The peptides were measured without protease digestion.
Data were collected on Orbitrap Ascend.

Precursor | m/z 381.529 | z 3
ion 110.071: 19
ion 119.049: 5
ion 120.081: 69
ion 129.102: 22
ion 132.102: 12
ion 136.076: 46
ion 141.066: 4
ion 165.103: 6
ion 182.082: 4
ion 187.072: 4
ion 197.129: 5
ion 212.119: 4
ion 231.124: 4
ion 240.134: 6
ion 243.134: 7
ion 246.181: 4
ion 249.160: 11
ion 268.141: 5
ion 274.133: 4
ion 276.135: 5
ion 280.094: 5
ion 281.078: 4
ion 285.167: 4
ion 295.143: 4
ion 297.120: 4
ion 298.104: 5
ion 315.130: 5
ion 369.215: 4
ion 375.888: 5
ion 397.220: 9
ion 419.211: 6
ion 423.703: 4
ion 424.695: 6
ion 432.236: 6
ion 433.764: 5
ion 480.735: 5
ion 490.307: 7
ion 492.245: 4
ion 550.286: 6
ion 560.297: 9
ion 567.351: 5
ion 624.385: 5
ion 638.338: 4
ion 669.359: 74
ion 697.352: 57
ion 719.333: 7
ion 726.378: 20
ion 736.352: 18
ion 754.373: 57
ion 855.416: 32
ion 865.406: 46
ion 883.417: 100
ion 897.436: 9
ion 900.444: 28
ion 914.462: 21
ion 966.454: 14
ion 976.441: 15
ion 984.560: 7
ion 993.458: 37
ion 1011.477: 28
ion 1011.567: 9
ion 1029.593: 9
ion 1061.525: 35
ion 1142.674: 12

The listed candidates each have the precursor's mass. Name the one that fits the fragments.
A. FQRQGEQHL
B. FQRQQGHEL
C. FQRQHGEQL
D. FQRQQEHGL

Option: C; peptide: FQRQHGEQL.

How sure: 99%
Annotation: 132.102 (y1), 276.135 (b2), 432.236 (b3), 560.297 (b4), 697.352 (b5), 754.373 (b6), 883.417 (b7), 1011.477 (b8), 243.134 (y2-17), 865.406 (b7-18), 993.458 (b8-18), 669.359 (a5), 726.378 (a6), 187.072 (int. GE), 285.167 (int. QR), 297.120 (int. GEQ-18), 315.130 (int. GEQ), 550.286 (int. QRQH), 110.071 (imm H), 120.081 (imm F)